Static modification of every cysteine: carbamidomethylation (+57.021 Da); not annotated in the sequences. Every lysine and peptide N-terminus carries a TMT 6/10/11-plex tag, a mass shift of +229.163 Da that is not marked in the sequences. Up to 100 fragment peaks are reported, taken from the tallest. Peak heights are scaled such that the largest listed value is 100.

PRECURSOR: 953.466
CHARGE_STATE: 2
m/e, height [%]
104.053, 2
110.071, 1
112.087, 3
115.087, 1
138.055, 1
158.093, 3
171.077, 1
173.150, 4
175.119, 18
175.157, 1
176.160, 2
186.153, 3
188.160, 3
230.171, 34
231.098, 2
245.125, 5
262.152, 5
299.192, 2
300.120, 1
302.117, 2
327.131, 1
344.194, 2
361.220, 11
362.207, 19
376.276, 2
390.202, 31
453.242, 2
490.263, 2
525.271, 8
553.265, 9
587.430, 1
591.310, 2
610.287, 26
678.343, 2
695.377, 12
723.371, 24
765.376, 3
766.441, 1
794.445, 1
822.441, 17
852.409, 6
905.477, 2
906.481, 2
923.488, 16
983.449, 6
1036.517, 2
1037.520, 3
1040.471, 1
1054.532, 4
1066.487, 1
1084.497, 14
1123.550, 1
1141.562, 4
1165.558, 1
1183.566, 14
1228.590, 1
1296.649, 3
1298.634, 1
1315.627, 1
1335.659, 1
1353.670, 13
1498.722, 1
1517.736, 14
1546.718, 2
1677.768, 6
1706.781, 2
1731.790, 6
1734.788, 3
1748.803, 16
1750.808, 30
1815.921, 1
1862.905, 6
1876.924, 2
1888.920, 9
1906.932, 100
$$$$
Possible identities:
  CYGIVTMSSSTEVSR 0.99
Mods: only the fixed ones | Formula: C76[13C]4H133N20[15N]O28S2 | Theoretical neutral mass: 1904.9175 Da | Share of listed intensity explained: 59% | Protein: SAFB-like transcription modulator (SLTM, Q9NWH9) | Protein positions: 426-440 | Organism: Homo sapiens | Measured neutral mass: 1904.917 Da
What each peak is: 175.119 = y1 +R; 262.152 = y2 +S; 361.220 = y3 +V; 490.263 = y4 +E; 591.310 = y5 +T; 678.343 = y6 +S; 765.376 = y7 +S; 852.409 = y8 +S; 983.449 = y9 +M; 1084.497 = y10 +T; 1183.566 = y11 +V; 1296.649 = y12 +I; 1353.670 = y13 +G; 390.202 = b1 +C; 553.265 = b2 +Y; 610.287 = b3 +G; 723.371 = b4 +I; 822.441 = b5 +V; 923.488 = b6 +T; 1054.532 = b7 +M; 1141.562 = b8 +S; 1228.590 = b9 +S; 1315.627 = b10 +S; 158.093 = y1-NH3; 245.125 = y2-NH3; 344.194 = y3-NH3; 1066.487 = y10-H2O; 1165.558 = y11-H2O; 1335.659 = y13-H2O; 1498.722 = y14-H2O; 905.477 = b6-H2O; 1036.517 = b7-H2O; 1123.550 = b8-H2O; 362.207 = a1; 525.271 = a2; 695.377 = a4; 794.445 = a5; 231.098 = internal TE; 104.053 = imm. M; 112.087 = imm. R-NH3; 230.171 = cleaved tag

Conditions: The biological material was derived from Homo sapiens. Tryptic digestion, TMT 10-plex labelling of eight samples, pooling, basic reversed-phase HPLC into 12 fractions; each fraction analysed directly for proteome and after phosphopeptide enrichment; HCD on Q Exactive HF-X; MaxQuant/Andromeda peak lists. The proteins were cleaved with trypsin. These spectra were measured on Q Exactive HF-X. Where isotope peaks gave a fragment's charge, it was converted to its singly charged m/z.